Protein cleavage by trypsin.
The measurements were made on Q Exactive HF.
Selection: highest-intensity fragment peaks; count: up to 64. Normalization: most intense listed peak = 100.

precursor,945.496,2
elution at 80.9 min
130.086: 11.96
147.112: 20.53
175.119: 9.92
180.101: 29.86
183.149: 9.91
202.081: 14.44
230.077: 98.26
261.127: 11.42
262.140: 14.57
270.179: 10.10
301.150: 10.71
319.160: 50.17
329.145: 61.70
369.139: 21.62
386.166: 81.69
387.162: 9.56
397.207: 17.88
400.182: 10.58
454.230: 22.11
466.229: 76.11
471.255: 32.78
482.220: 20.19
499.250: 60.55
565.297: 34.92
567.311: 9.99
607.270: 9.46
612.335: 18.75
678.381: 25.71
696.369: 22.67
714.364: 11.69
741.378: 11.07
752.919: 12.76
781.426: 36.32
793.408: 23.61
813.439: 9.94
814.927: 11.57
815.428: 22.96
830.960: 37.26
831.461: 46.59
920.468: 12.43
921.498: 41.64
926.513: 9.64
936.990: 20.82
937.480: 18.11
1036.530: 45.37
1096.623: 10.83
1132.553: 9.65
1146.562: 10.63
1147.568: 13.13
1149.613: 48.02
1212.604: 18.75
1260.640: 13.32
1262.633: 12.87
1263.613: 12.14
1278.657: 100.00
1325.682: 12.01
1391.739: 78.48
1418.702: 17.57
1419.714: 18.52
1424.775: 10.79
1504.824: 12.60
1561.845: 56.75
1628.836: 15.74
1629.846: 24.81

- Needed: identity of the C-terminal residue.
  The residue is lysine (K).

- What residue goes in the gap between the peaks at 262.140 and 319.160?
  A residue mass of 57.021, that of glycine (G), matches the observed gap of 57.020.

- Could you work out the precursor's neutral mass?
  Applying (m/z − 1.00728) × 2 yields 1888.977 Da.

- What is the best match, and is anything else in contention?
  NDVGLIELDKDIVFGDK, probability 99%

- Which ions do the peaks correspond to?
    147.11 y1
  262.14 y2
  319.16 y3
  466.23 y4
  565.30 y5
  678.38 y6
  793.41 y7
  921.50 y8
  1036.53 y9
  1149.61 y10
  1278.66 y11
  1391.74 y12
  696.37 y12²⁺
  1504.82 y13
  752.92 y13²⁺
  1561.85 y14
  781.43 y14²⁺
  830.96 y15²⁺
  230.08 b2
  329.15 b3
  386.17 b4
  499.25 b5
  612.34 b6
  741.38 b7
  1212.60 b11
  1325.68 b12
  1628.84 b15
  814.93 b15²⁺
  130.09 y1-NH3
  1260.64 y11-H2O
  369.14 b4-NH3
  482.22 b5-NH3
  202.08 a2
  301.15 a3
  471.26 a5
  936.99 prec-NH3²⁺
  270.18 VGL internal
  831.46 y15²⁺ isotope
  1629.85 b15 isotope

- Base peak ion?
  m/z 1278.657 = y11; the last 11 residues (ELDKDIVFGDK), charge 1+.

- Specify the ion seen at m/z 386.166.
  Peak m/z 386.166 -> b4: the first 4 residues (NDVG), charge 1+.

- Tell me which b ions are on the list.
  b2, b3, b4, b5, b6, b7, b11, b12 and b15.

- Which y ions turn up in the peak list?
  y1, y2, y3, y4, y5, y6, y7, y8, y9, y10, y11, y12, y13, y14 and y15.